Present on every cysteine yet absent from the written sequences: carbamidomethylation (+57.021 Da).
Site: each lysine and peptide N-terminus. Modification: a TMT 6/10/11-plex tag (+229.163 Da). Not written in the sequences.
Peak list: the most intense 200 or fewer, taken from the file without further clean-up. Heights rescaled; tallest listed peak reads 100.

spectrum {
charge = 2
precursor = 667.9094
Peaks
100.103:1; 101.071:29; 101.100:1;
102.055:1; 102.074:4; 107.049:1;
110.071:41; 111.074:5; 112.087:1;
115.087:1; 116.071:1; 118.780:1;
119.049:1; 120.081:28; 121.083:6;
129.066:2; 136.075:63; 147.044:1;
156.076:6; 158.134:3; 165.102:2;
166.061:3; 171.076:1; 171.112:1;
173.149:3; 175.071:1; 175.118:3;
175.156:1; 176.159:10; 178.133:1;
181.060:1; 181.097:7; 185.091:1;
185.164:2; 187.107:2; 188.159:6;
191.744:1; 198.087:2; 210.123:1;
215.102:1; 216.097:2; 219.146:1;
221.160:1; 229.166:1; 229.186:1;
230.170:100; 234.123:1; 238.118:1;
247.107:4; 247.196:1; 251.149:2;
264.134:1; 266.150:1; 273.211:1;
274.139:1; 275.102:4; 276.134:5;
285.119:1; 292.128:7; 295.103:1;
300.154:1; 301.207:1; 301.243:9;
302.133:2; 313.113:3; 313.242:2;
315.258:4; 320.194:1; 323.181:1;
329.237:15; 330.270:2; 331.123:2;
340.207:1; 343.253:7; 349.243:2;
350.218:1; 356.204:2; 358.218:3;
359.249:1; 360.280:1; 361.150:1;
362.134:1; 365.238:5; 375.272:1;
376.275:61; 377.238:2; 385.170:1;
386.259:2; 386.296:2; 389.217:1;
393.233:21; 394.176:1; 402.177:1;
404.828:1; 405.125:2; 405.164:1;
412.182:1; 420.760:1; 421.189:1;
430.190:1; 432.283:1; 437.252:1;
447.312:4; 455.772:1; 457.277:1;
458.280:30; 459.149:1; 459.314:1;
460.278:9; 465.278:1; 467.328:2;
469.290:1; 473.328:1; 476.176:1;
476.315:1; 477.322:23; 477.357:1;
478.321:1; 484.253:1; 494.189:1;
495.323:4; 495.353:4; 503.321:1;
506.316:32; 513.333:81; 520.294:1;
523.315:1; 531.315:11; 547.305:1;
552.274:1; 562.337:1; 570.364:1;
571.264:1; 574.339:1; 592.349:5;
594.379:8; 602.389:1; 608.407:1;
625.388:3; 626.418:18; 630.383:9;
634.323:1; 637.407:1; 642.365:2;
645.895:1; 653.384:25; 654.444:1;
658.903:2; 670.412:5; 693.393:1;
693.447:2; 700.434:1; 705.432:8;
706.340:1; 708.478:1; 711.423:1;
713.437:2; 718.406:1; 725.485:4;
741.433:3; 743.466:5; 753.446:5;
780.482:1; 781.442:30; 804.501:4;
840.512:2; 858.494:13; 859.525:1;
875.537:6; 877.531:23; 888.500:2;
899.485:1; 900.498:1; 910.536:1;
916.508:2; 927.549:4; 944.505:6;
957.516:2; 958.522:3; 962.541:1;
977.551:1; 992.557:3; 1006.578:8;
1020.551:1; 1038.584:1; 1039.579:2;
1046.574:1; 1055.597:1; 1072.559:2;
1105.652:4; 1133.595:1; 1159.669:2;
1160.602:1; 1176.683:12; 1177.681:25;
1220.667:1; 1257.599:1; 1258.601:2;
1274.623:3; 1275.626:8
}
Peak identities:
- imm F, 120.081
- imm F iso1, 121.083
- tag ion, 230.170
- a1, 315.258
- b1, 343.253
- y1-NH3, 359.249
- y1, 376.275
- y2, 447.312
- b2, 458.280
- y3, 594.379
- b4, 642.365
- precursor-H2O++, 658.903
- y4, 693.447
- a5, 713.437
- b5, 741.433
- y5, 780.482
- y6-H2O, 859.525
- y6, 877.531
- b6, 888.500
- y7, 992.557
Plausible peptides: {"LDPSVFAK": "secure"}
Mods: only the fixed ones
Theoretical neutral mass: 1333.8011 Da
Share of listed intensity explained: 28%
Bonds covered: 7 of 7
Protein: Splicing factor 3A subunit 3 (NEMVEDRAFT_v1g142815, A7T279)
Species: Nematostella vectensis
Order taken from the database: none

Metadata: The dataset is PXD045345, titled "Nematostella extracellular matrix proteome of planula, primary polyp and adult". This sample is of Nematostella vectensis origin. Recorded for this sample: material: decellularized mesoglea (extracellular matrix). Enzymatic digestion was performed using trypsin. The instrument in this experiment was Q Exactive.